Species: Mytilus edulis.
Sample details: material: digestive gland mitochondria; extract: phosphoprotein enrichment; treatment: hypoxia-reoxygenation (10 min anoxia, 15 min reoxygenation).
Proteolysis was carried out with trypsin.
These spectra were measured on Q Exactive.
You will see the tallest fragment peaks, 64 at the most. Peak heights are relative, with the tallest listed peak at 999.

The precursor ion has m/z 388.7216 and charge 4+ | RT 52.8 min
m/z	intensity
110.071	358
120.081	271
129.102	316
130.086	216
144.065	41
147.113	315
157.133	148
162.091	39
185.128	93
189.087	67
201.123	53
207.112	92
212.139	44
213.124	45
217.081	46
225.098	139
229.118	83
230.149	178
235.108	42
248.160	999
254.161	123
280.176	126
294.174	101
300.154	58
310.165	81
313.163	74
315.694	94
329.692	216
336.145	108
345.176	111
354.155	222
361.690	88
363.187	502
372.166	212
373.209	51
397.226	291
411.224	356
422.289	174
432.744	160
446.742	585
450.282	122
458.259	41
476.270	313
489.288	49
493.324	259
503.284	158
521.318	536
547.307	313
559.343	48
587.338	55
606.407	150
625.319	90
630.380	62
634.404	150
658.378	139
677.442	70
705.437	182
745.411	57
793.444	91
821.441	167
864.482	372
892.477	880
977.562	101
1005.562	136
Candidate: FSHPRPVAIALDTK
Match confidence: near certain
Modified residues: none | Precursor error: +0.2 ppm | Bonds covered: 11 of 13 | Protein match: Pyruvate kinase (MEDL_53070, A0A8S3U4G4) | Residues: 224-237 | Taxon: Mytilus edulis | Observed mass: 1550.857 Da
Peaks accounted for: y1 = 147.113, y2 = 248.160, y3 = 363.187, y4 = 476.270, y5 = 547.307, b2 = 235.108, b3 = 372.166, b5 = 625.319, b5++ = 313.163, b6++ = 361.690, b7 = 821.441, b7++ = 411.224, b8 = 892.477, b8++ = 446.742, b9 = 1005.562, b9++ = 503.284, y1-H2O = 129.102, y1-NH3 = 130.086, y2-H2O = 230.149, y3-H2O = 345.176, y4-H2O = 458.259, b3-H2O = 354.155, a2 = 207.112, a7 = 793.444, a8 = 864.482, a9 = 977.562, internal AI-CO = 157.133, internal AI = 185.128, internal DT-CO = 189.087, internal LD-CO = 201.123, internal DT = 217.081, internal SH = 225.098, internal LD = 229.118, internal PR = 254.161, internal ALD = 300.154, internal PRPV = 450.282, internal PRPVA = 521.318, internal PRPVAI = 634.404, imm H = 110.071, imm F = 120.081